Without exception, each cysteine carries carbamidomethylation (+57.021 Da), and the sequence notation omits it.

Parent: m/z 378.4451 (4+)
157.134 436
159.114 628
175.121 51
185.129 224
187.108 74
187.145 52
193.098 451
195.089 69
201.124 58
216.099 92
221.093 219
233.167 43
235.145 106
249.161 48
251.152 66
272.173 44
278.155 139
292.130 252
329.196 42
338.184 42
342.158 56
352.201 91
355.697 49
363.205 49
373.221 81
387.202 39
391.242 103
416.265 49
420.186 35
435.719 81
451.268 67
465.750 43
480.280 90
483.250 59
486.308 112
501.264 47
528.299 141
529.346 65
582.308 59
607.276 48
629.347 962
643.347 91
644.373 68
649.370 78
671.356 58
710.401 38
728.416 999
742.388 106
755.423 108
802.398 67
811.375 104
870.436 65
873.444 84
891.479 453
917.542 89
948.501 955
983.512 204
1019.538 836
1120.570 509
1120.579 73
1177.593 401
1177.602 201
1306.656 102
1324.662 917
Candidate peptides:
- SVFGHICSHLTPR, 99%
Modifications: only the fixed ones
Chemical formula: C66H103N21O18S
Calculated mass: 1509.7511 Da
Backbone bonds with an ion: 10 of 12
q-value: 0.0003
Measured neutral mass: 1509.751 Da
Residues whose order the peaks leave open: S1-V2, S8-H9
Matched peaks:
- 159.114: a2
- 175.121: y1
- 187.108: b2
- 235.145: y4-NH3++
- 272.173: y2
- 338.184: int. SHL
- 342.158: int. FGH
- 352.201: int. HLT
- 373.221: y3
- 435.719: y7++
- 483.250: y8-H2O++
- 486.308: y4
- 710.401: y6
- 870.436: y7
- 983.512: y8
- 1120.570: y9
- 1177.593: y10
- 1306.656: y11-H2O
- 1324.662: y11

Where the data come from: Source species: Homo sapiens. The proteins had been digested by trypsin. Run on Orbitrap Exploris 480. Where isotope peaks gave a fragment's charge, it was converted to its singly charged m/z.